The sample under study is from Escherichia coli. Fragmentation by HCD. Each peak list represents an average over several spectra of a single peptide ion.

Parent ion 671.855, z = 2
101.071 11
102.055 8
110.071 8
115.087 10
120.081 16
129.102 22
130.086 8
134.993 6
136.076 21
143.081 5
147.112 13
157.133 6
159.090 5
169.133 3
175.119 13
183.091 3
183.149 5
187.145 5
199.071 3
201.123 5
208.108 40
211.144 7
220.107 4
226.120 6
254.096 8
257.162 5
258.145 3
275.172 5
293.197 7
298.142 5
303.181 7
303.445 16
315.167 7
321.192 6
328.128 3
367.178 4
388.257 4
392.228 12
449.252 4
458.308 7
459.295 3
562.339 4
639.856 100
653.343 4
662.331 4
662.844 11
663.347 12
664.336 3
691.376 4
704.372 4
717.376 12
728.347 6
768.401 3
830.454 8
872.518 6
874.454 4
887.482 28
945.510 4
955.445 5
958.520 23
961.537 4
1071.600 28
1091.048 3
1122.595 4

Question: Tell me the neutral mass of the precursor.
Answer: That works out to 1341.695 Da: (m/z − 1.00728) × 2.

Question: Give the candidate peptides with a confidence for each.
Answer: {"C[Pyro-carbamidomethyl]KLAGLEEALQK": "99%"}

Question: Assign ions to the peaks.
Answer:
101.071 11 imm(Q)
102.055 8 imm(E)
110.071 8 none
115.087 10 none
120.081 16 none
129.102 22 y(1)-H2O
130.086 8 y(1)-NH3
134.993 6 none
136.076 21 none
143.081 5 none
147.112 13 y(1)
157.133 6 none
159.090 5 none
169.133 3 none
175.119 13 none
183.091 3 none
183.149 5 none
187.145 5 none
199.071 3 none
201.123 5 none
208.108 40 none
211.144 7 none
220.107 4 none
226.120 6 none
254.096 8 b(2)-H2O
257.162 5 y(2)-H2O
258.145 3 y(2)-NH3
275.172 5 y(2)
293.197 7 none
298.142 5 none
303.181 7 none
303.445 16 none
315.167 7 none
321.192 6 none
328.128 3 none
367.178 4 b(3)-H2O
388.257 4 y(3)
392.228 12 none
449.252 4 none
458.308 7 none
459.295 3 y(4)
562.339 4 none
639.856 100 none
653.343 4 none
662.331 4 none
662.844 11 precursor-H2O++
663.347 12 precursor-NH3++
664.336 3 none
691.376 4 none
704.372 4 none
717.376 12 y(6)
728.347 6 none
768.401 3 none
830.454 8 y(7)
872.518 6 none
874.454 4 none
887.482 28 y(8)
945.510 4 none
955.445 5 b(9)
958.520 23 y(9)
961.537 4 none
1071.600 28 y(10)
1091.048 3 none
1122.595 4 none